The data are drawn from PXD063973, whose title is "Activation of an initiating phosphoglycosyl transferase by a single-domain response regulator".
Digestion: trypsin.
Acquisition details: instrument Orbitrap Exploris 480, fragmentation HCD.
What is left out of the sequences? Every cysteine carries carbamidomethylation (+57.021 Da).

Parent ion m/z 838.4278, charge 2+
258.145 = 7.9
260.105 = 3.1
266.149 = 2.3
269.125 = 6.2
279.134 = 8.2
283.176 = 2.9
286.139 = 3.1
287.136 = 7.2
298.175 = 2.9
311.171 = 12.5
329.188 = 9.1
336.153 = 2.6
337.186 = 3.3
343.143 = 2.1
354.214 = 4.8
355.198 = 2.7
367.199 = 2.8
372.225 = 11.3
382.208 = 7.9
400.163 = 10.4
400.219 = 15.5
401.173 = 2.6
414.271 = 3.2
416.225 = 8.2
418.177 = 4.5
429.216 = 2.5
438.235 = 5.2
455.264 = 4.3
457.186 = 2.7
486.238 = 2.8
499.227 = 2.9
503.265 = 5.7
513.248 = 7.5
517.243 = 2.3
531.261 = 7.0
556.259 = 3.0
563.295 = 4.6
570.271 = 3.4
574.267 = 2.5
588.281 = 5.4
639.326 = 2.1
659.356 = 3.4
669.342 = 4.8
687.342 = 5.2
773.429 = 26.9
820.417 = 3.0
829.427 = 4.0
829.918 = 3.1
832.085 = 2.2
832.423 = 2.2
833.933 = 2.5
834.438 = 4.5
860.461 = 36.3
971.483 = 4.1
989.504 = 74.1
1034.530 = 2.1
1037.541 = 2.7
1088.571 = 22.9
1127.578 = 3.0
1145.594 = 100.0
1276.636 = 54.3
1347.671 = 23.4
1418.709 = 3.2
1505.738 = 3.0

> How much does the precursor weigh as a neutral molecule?
The value is 1674.841 Da, the product of (m/z − 1.00728) and 2.

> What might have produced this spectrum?
GLSAAMGVESPLFSGPR
Confidence in the match: near certain

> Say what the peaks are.
416.225 -> y4; 563.295 -> y5; 773.429 -> y7; 860.461 -> y8; 989.504 -> y9; 1088.571 -> y10; 1145.594 -> y11; 1276.636 -> y12; 1418.709 -> y14; 1505.738 -> y15; 258.145 -> b3; 400.219 -> b5; 531.261 -> b6; 588.281 -> b7; 687.342 -> b8; 1347.671 -> b14; 659.356 -> y6-NH3; 1127.578 -> y11-H2O; 311.171 -> b4-H2O; 382.208 -> b5-H2O; 513.248 -> b6-H2O; 570.271 -> b7-H2O; 669.342 -> b8-H2O; 372.225 -> a5; 503.265 -> a6; 829.427 -> p-H2O(2+); 829.918 -> p-NH3(2+); 260.105 -> int. AMG; 286.139 -> int. GVE; 298.175 -> int. SPL

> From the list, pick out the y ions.
y4, y5, y7, y8, y9, y10, y11, y12, y14 and y15.

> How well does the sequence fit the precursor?
With a calculated m/z of 838.4272, the error comes to +0.7 ppm.

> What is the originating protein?
arsenite-transporting ATPase (MXAN_4294, Q1D4F4), residues 43 to 59.